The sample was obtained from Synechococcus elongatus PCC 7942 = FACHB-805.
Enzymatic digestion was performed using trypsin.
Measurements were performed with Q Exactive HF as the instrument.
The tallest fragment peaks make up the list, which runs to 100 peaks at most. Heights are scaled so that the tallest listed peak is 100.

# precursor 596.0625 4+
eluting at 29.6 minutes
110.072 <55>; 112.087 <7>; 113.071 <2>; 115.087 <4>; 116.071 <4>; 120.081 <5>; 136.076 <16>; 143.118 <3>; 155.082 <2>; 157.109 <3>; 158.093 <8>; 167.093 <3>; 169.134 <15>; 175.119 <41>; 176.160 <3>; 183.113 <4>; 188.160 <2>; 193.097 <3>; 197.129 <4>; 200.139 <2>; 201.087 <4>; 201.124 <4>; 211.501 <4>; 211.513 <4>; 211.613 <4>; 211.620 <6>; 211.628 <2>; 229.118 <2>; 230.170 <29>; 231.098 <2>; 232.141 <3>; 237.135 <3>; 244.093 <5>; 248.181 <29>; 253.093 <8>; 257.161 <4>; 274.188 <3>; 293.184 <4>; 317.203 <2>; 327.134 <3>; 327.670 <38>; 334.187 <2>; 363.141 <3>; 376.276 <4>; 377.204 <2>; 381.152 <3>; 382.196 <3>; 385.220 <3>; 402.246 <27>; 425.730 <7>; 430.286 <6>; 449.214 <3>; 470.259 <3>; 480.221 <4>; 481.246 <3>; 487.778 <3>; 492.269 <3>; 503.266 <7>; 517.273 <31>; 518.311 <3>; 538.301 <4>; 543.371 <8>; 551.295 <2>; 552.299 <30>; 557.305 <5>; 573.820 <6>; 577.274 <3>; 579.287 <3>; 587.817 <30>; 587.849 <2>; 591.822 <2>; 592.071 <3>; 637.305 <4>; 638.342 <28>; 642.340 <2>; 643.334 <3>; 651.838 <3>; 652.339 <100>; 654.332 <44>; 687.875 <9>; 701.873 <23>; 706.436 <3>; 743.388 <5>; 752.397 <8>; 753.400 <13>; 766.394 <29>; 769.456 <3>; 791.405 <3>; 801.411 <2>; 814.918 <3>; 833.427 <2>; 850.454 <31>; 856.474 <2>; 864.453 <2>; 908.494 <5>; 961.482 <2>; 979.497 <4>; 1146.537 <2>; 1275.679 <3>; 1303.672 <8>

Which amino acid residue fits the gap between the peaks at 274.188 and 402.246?
Difference 128.058, in line with glutamine (Q) (residue mass 128.059).

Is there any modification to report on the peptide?
Yes: a TMT 6/10/11-plex tag on the N-terminus.

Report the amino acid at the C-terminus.
Arginine, R.

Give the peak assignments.
652.339: b10++
110.072: imm H
654.332: y5
175.119: y1
327.670: y5++
517.273: y4
850.454: y7
552.299: b8++
587.817: b9++
766.394: b12++
230.170: whole tag
402.246: y3
701.873: b11++
169.134: PV-CO internal
753.400: y6
158.093: y1-NH3
1303.672: b10
253.093: HD internal
503.266: b3
425.730: y7++
112.087: imm R-NH3
743.388: b5-NH3
244.093: DQ internal
197.129: PV internal
201.124: EV-CO internal
979.497: y8
637.305: y5-NH3
480.221: VHDQ internal
257.161: y2-NH3
201.087: EA internal
487.778: b7++
481.246: y8-H2O++
381.152: HDQ internal
577.274: PVHDQ internal
643.334: b10-H2O++
157.109: y1-H2O
237.135: VH internal
274.188: y2
814.918: b13++
385.220: y3-NH3
449.214: PVHD internal
1275.679: a10
231.098: TE internal
377.204: y6++
334.187: PVH internal
229.118: EV internal
961.482: y8-H2O
856.474: b6-NH3
833.427: y7-NH3
642.340: b4-NH3
864.453: b14++

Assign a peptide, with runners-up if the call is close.
[TMT6plex]-ASDRTLTEAEVEPVHDQVR (confidence 0.99)

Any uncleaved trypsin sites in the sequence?
Number missed: 1, directly after R4.

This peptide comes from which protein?
Phenylalanine--tRNA ligase beta subunit (pheT, P74764), residues 779 to 797; number of other genes with the same peptide: 1.